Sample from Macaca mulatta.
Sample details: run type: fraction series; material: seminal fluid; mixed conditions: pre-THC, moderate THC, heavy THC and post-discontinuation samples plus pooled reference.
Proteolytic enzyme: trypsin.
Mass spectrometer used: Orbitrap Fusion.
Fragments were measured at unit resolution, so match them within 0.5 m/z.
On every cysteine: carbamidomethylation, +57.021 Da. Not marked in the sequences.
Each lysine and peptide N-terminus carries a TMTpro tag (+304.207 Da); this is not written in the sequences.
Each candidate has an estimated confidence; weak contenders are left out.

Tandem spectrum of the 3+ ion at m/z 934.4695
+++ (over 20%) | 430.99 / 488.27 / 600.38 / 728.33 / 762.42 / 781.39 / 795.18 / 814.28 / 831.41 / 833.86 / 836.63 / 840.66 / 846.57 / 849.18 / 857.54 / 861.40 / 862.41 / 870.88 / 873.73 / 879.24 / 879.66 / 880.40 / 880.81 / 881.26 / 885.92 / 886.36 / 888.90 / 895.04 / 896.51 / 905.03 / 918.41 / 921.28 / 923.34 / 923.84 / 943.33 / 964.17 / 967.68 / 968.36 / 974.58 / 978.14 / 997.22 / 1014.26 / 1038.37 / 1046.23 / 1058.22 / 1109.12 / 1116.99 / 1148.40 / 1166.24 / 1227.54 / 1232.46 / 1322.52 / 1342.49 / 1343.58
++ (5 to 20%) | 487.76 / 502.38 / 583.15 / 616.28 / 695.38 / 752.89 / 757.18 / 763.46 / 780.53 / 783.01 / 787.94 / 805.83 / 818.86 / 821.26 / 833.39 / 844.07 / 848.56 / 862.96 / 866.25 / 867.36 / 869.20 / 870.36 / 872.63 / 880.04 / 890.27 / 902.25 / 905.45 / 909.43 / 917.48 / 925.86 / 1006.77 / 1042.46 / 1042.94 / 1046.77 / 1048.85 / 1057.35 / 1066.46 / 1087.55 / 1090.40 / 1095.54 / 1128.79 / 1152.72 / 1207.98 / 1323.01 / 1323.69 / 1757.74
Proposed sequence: SPCIVLADADLDNAVEFAHHGVF - fairly high
PTMs: only the fixed ones
Calculated mass: 2800.3815 Da
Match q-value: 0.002
Neutral mass: 2800.387 Da
Fragment assignments: 814.28 y7; 943.33 y8; 1042.46 y9; 1227.54 y11; 1342.49 y12; 728.33 y13++; 821.26 y15++; 879.24 y16++; 762.42 b4; 861.40 b5; 974.58 b6; 787.94 b12++; 1095.54 y10-H2O; 921.28 b15-H2O++; 862.41 b5 iso1; 1343.58 y12 iso1